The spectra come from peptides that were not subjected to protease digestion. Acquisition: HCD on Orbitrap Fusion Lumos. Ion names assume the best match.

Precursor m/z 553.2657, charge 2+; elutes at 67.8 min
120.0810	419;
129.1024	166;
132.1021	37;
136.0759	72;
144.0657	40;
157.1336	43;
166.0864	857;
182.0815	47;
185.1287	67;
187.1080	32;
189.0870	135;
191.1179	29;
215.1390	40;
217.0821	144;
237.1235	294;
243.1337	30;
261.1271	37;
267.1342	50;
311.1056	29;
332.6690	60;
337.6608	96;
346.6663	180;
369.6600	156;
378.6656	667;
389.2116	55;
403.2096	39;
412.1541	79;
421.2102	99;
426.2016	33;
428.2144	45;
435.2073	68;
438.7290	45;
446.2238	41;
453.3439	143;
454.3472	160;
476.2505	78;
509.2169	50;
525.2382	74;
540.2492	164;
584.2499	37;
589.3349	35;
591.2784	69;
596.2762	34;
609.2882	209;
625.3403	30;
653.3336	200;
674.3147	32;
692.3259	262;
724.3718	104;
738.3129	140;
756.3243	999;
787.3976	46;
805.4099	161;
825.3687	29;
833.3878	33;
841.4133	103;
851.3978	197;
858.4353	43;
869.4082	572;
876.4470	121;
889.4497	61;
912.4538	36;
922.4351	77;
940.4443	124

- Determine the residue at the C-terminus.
  Phenylalanine (F)

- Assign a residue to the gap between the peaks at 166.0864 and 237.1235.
  A residue mass of 71.0371, that of alanine (A), matches the observed gap of 71.0371.

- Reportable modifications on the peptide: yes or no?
  Yes. Modification list: oxidation on M6.

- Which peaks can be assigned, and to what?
  immonium F = 120.0810; immonium Y = 136.0759; int. LA-CO = 157.1336; y1 = 166.0864; int. LA = 185.1287; a2 = 189.0870; b2 = 217.0821; y2 = 237.1235; int. M(+15.99)L = 261.1271; int. YM(+15.99) = 311.1056; b6-H2O++ = 369.6600; b6++ = 378.6656; int. TYM(+15.99) = 412.1541; b7-H2O++ = 426.2016; b4-H2O = 428.2144; b7++ = 435.2073; b4 = 446.2238; int. TYM(+15.99)L = 525.2382; int. KTYM(+15.99) = 540.2492; b5-H2O = 591.2784; b5 = 609.2882; b6-CH4SO = 692.3259; b6-H2O = 738.3129; b6 = 756.3243; b7-CH4SO = 805.4099; a7 = 841.4133; b7-H2O = 851.3978; b7 = 869.4082; b8-CH4SO = 876.4470; y7 = 889.4497; a8 = 912.4538; b8-H2O = 922.4351; b8 = 940.4443

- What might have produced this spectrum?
  DTKTYM(+15.99)LAF
Confidence in the match: confident, 99%

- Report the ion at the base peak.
  The ion b6 gives the peak at m/z 756.3243; it corresponds to the first 6 residues (DTKTYM), charge 1+.

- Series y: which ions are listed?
  y1, y2 and y7.